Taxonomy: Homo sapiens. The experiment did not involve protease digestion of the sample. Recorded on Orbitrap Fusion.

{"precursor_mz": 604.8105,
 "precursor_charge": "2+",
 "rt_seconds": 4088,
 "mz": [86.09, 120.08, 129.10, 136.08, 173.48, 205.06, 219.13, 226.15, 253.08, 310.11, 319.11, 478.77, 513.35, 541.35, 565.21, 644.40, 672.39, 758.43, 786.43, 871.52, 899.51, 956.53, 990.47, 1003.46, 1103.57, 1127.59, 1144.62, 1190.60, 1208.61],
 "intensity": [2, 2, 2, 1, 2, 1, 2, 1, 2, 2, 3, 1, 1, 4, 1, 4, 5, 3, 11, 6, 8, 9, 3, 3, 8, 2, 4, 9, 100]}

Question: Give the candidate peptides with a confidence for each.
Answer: RLASLMNLGM[Oxidation]S, probability 99%

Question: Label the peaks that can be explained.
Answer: 86.09 is imm. L/I; 253.08 is y2; 310.11 is y3; 478.77 is b9²⁺; 513.35 is a5; 541.35 is b5; 644.40 is a6; 672.39 is b6; 758.43 is a7; 786.43 is b7; 871.52 is a8; 899.51 is b8; 956.53 is b9; 1103.57 is b10; 1208.61 is p

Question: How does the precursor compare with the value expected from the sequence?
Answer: The error is +0.9 ppm relative to the theoretical m/z of 604.8099.

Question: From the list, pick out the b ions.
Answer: b5, b6, b7, b8, b9 and b10.

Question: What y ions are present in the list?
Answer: y2 and y3.

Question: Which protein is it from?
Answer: Matrin-3 (MATR3, P43243), residues 51 to 61.